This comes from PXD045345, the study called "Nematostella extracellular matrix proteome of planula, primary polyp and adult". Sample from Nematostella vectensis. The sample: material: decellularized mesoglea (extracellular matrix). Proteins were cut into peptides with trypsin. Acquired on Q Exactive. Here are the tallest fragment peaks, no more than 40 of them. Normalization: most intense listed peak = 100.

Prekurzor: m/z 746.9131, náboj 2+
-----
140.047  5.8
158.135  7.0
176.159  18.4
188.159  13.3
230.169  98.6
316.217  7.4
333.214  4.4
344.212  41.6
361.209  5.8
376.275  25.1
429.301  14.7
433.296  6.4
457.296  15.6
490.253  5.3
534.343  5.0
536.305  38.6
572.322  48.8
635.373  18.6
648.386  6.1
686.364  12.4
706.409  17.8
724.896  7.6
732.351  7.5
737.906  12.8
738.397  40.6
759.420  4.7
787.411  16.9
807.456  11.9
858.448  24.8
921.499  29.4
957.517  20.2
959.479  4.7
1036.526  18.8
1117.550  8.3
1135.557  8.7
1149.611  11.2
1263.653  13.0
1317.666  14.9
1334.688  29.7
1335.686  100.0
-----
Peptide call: [+229.1629]-MEQNLNTGK[+229.1629], probability 0.99
Modified residues: a TMT 6/10/11-plex tag on the N-terminus and a TMT 6/10/11-plex tag on K9; Precursor error: -0.3 ppm; Matched intensity: 29%; Cleavages seen: 7 of 8; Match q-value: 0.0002; Source protein: Enoyl reductase (ER) domain-containing protein (NEMVEDRAFT_v1g220205, A7T010); Protein positions: 313-321; Order not fixed by the main ion series: Q3-N4
Assignments:
mz,ion
230.169,intact tag
333.214,a1
361.209,b1
376.275,y1
433.296,y2
490.253,b2
534.343,y3
648.386,y4
732.351,b4
737.906,p-H2O 2+
738.397,p-NH3 2+
959.479,b6
1117.550,b8